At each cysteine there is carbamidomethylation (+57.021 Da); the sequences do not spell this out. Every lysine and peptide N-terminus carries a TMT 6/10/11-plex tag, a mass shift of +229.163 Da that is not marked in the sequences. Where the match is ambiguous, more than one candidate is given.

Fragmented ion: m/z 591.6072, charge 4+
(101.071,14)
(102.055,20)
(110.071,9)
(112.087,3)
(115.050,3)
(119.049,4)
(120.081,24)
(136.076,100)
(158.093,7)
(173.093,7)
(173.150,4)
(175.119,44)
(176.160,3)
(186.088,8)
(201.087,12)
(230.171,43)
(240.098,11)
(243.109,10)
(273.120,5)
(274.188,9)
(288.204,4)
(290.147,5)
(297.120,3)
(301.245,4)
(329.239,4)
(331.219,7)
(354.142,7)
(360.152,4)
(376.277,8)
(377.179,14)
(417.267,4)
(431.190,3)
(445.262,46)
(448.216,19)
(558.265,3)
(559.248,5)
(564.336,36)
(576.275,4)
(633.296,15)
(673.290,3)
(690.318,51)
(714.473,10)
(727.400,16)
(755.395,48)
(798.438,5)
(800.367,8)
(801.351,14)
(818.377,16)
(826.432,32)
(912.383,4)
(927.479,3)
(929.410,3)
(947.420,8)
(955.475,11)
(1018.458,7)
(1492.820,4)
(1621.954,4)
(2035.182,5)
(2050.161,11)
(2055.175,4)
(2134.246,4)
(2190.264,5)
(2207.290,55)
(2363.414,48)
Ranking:
#1 VTCANCKKPLQK, 90%
Formula: C92[13C]16H187N23[15N]4O26S2; Mass error: -0.1 ppm; Matched intensity: 15%; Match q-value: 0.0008; Source protein: Zinc finger MYM-type protein 2 (ZMYM2, Q9UBW7); Location: 329-340; Residues whose order the peaks leave open: T2-K8, P9-Q11
Explained peaks:
imm(Q): 101.07
whole tag: 230.17
a1: 301.25
b1: 329.24
y1: 376.28
y4: 714.47
y11: 2035.18
precursor: 2363.41

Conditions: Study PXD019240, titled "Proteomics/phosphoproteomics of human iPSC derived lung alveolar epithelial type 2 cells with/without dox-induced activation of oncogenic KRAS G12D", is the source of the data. The biological material was derived from Homo sapiens. Experimental condition: strain: iPSC line with NKX2-1 GFP and SFTPC tdTomato reporters; material: iPSC-derived alveolar epithelial type 2 cells; genotype: doxycycline-inducible KRAS G12D in AAVS1; extract: whole proteome; tmt mix: doxycycline vs vehicle. Proteins were digested with trypsin. Acquisition was done on Q Exactive HF-X. The peak lists were processed by MaxQuant, which moves fragments of known charge to their 1+ m/z.